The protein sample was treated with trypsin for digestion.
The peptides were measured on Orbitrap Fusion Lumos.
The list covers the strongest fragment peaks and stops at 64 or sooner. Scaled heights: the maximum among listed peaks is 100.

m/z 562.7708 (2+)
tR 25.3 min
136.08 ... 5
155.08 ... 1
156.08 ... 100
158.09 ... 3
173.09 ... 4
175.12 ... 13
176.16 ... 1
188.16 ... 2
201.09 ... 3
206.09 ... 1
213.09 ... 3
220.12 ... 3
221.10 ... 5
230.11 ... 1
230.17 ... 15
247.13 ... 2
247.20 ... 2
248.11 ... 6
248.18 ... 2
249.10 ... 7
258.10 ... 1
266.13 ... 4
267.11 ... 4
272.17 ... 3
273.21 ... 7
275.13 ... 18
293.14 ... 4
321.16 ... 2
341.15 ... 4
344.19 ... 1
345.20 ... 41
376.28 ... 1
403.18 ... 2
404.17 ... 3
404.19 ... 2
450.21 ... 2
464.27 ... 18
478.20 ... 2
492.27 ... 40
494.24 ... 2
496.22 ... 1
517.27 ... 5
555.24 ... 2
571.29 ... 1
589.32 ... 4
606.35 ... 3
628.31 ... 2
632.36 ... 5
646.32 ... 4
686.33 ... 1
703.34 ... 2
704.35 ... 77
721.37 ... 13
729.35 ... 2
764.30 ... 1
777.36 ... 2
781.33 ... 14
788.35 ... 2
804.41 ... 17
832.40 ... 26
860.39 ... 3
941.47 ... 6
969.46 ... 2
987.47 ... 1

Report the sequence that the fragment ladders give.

The precursor, m/z 562.7708 with charge state 2+, has neutral mass 1123.527 Da.

The b ladder begins at 1.007 (a proton) and is read from the N-terminus:
b1 345.20: +344.19 = D with the terminal +229.16
b2 492.27: +147.07 = F
b3 589.32: +97.05 = P
b4 704.35: +115.03 = D
b5 832.40: +128.05 = Q
b6 969.46: +137.06 = H
(MH+ - H2O) less the final b ion: 137.06 = H

The assignment is (+229.16)-DFPDQHH, and calculation gives its mass as 1123.525 Da.

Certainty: very strong
Assigned peaks:
156.08	y1
293.14	y2
345.20	b1
492.27	b2
589.32	b3
704.35	b4
832.40	b5
969.46	b6
275.13	y2-H2O
403.18	y3-H2O
404.17	y3-NH3
686.33	b4-H2O
464.27	a2
804.41	a5
941.47	a6
213.09	int PD
266.13	int QH
341.15	int PDQ
478.20	int PDQH
230.17	tag ion